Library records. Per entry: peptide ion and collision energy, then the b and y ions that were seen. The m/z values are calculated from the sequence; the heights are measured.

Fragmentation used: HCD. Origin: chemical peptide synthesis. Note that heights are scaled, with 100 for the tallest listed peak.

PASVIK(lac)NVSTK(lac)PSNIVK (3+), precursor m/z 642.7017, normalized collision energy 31
[147.11, 72] "y1"
[169.10, 31] "b2"
[246.18, 22] "y2"
[256.13, 15] "b3"
[334.70, 22] "b6++"
[355.20, 22] "b4"
[391.72, 8] "b7++"
[429.26, 20] "y7++"
[468.28, 30] "b5"
[484.77, 11] "b9++"
[560.34, 5] "y5"
[657.39, 100] "y6"
[668.40, 27] "b6"
[782.44, 20] "b7"
[840.96, 4] "b15++"
[881.51, 13] "b8"
[958.56, 18] "y8"
[968.54, 3] "b9"
[1045.59, 42] "y9"
[1144.66, 2] "y10"
[1258.70, 2] "y11"
[1269.70, 1] "b11"

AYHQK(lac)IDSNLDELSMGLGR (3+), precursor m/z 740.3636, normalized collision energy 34
[175.12, 17] "y1"
[232.14, 14] "y2"
[235.11, 1] "b2"
[267.15, 1] "y5++"
[345.22, 8] "y3"
[350.67, 4] "b5++"
[367.20, 2] "y7++"
[372.17, 12] "b3"
[402.25, 38] "y4"
[464.73, 7] "b7++"
[500.23, 14] "b4"
[508.25, 3] "b8++"
[533.29, 35] "y5"
[565.27, 4] "b9++"
[620.32, 100] "y6"
[621.81, 8] "b10++"
[679.32, 4] "b11++"
[700.34, 32] "b5"
[733.40, 42] "y7"
[743.84, 2] "b12++"
[813.43, 32] "b6"
[862.45, 38] "y8"
[928.45, 19] "b7"
[977.47, 60] "y9"
[1015.48, 10] "b8"
[1090.56, 8] "y10"
[1129.53, 27] "b9"
[1204.60, 2] "y11"
[1242.61, 6] "b10"
[1357.64, 5] "b11"
[1486.68, 7] "b12"

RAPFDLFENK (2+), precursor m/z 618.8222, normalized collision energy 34
[147.11, 20] "y1"
[228.15, 9] "b2"
[261.16, 44] "y2"
[294.15, 2] "b5++"
[350.69, 3] "b6++"
[390.20, 9] "y3"
[424.23, 1] "b7++"
[472.27, 6] "b4"
[537.27, 8] "y4"
[587.29, 100] "b5"
[650.35, 10] "y5"
[700.38, 62] "b6"
[765.38, 2] "y6"
[847.45, 43] "b7"
[912.45, 1] "y7"
[976.49, 62] "b8"
[1009.50, 3] "y8"
[1080.54, 2] "y9"
[1090.53, 20] "b9"

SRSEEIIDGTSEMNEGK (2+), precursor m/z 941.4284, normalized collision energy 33
[147.11, 23] "y1"
[204.13, 57] "y2"
[244.14, 4] "b2"
[333.18, 26] "y3"
[447.22, 31] "y4"
[460.22, 8] "b4"
[578.26, 23] "y5"
[589.26, 25] "b5"
[702.34, 24] "b6"
[707.30, 8] "y6"
[794.33, 16] "y7"
[815.43, 36] "b7"
[839.86, 5] "b15++"
[930.45, 100] "b8"
[952.40, 30] "y9"
[987.47, 9] "b9"
[1067.43, 17] "y10"
[1088.52, 15] "b10"
[1175.55, 11] "b11"
[1180.52, 11] "y11"
[1293.60, 7] "y12"
[1304.60, 53] "b12"
[1435.64, 21] "b13"
[1549.68, 22] "b14"
[1678.72, 17] "b15"
[1735.74, 7] "b16"

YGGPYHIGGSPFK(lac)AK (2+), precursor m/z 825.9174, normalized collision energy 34
[147.11, 32] "y1"
[218.15, 35] "y2"
[221.09, 3] "b2"
[278.11, 7] "b3"
[375.17, 4] "b4"
[418.27, 35] "y3"
[538.23, 9] "b5"
[543.75, 5] "b11++"
[565.33, 7] "y4"
[662.39, 31] "y5"
[675.29, 74] "b6"
[687.36, 4] "y12++"
[715.88, 12] "y13++"
[717.35, 7] "b13++"
[744.39, 7] "y14++"
[749.42, 6] "y6"
[788.37, 50] "b7"
[806.44, 13] "y7"
[845.39, 8] "b8"
[863.46, 100] "y8"
[902.42, 8] "b9"
[976.55, 53] "y9"
[989.45, 29] "b10"
[1113.61, 28] "y10"
[1233.57, 34] "b12"
[1276.67, 7] "y11"
[1433.68, 14] "b13"
[1504.72, 9] "b14"

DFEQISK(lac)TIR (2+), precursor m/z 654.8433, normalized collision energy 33
[175.12, 22] "y1"
[263.10, 32] "b2"
[288.20, 12] "y2"
[338.70, 3] "y5++"
[389.25, 17] "y3"
[392.15, 17] "b3"
[520.20, 8] "b4"
[589.37, 16] "y4"
[633.29, 2] "b5"
[676.40, 100] "y5"
[789.48, 67] "y6"
[917.54, 48] "y7"
[1046.58, 29] "y8"